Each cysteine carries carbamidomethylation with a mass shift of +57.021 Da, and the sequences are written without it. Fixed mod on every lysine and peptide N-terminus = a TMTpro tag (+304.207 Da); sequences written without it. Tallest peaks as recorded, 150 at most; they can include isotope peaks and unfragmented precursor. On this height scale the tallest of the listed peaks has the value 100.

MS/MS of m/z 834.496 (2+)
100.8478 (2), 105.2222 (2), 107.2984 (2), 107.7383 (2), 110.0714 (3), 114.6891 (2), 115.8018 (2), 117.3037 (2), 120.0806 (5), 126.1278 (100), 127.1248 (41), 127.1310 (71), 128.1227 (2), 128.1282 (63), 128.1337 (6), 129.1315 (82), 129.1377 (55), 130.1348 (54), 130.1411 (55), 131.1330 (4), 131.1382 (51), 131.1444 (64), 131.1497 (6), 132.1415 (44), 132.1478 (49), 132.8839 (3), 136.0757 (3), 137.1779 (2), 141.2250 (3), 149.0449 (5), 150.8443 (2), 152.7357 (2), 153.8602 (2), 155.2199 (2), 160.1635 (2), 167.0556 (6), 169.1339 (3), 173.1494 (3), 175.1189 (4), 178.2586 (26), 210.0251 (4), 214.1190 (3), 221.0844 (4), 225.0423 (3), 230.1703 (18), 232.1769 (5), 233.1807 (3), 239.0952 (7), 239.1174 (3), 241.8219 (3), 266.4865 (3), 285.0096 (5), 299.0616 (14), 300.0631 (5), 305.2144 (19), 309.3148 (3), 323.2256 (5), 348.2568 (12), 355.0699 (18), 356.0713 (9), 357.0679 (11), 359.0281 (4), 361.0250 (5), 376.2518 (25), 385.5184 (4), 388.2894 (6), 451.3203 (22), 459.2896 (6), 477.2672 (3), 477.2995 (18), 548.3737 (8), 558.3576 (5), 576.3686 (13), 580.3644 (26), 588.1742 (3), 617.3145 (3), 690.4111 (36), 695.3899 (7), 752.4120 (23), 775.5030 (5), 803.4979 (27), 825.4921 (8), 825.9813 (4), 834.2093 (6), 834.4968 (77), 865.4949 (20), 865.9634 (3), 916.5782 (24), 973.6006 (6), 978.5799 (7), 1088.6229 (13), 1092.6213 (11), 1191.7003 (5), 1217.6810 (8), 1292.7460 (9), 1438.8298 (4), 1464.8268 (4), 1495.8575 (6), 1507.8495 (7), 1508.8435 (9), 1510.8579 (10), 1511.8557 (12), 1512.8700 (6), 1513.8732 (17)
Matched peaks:
451.3203 y1
580.3644 y2
695.3899 y3
752.4120 y4
865.4949 y5
978.5799 y6
1092.6213 y7
1191.7003 y8
1292.7460 y9
376.2518 b1
477.2995 b2
576.3686 b3
690.4111 b4
803.4979 b5
916.5782 b6
973.6006 b7
1088.6229 b8
1217.6810 b9
459.2896 b2-18
558.3576 b3-18
348.2568 a1
548.3737 a3
775.5030 a5
825.4921 parent-18(2+)
825.9813 parent-17(2+)
834.4968 parent(2+)
214.1190 internal VN
305.2144 cleaved tag
126.1278 tag reporter
127.1248 tag reporter
127.1310 tag reporter
128.1227 tag reporter
128.1282 tag reporter
128.1337 tag reporter
129.1315 tag reporter
129.1377 tag reporter
130.1348 tag reporter
130.1411 tag reporter
131.1330 tag reporter
131.1382 tag reporter
131.1444 tag reporter
131.1497 tag reporter
132.1415 tag reporter
132.1478 tag reporter
Proposed peptides: {"ATVNLLGDEK": 0.99}
Formula: C61[13C]14H128N14[15N]4O23
Calculated mass: 1666.9751 Da
Backbone bonds with an ion: 9 of 9
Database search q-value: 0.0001
Taxon: Mus musculus
Measured neutral mass: 1666.977 Da

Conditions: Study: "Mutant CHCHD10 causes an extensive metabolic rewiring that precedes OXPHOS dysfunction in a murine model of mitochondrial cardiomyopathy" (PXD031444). The sample was taken from Mus musculus. Sample conditions: material: heart. Digestion enzyme: trypsin. Fragmentation was carried out by HCD, with Orbitrap Fusion Lumos as the instrument.